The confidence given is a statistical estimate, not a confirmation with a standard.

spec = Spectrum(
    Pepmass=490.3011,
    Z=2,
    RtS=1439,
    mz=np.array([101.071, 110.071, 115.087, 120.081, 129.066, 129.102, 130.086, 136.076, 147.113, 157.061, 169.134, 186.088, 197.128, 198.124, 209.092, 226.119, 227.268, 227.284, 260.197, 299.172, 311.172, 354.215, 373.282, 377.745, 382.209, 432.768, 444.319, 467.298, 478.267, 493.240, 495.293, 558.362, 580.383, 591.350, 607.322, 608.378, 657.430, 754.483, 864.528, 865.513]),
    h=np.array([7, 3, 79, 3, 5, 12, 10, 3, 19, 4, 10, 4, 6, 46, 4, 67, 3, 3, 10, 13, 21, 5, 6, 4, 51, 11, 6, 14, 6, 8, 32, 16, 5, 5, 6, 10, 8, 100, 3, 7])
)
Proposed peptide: PQPVNALLK
Assignment confidence: very high
Mods: none
Formula: C45H78N12O12
Calculated mass: 978.5862 Da
Intensity explained: 75%
Backbone bonds with an ion: 7 of 8
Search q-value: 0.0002
Order taken from the database: P1-Q2
Matched peaks: immonium Q at 101.071 | y1-H2O at 129.102 | y1-NH3 at 130.086 | y1 at 147.113 | internal PV-CO at 169.134 | internal NA at 186.088 | internal PV at 197.128 | a2 at 198.124 | b2-NH3 at 209.092 | b2 at 226.119 | y2 at 260.197 | internal NAL at 299.172 | internal PVN at 311.172 | y3 at 373.282 | y7(2+) at 377.745 | internal PVNA at 382.209 | y4 at 444.319 | internal PVNAL at 495.293 | y5 at 558.362 | b6 at 607.322 | internal PVNALL at 608.378 | y6 at 657.430 | y7 at 754.483 | y8-NH3 at 865.513

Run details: For digestion, trypsin was used. Fragmentation = HCD.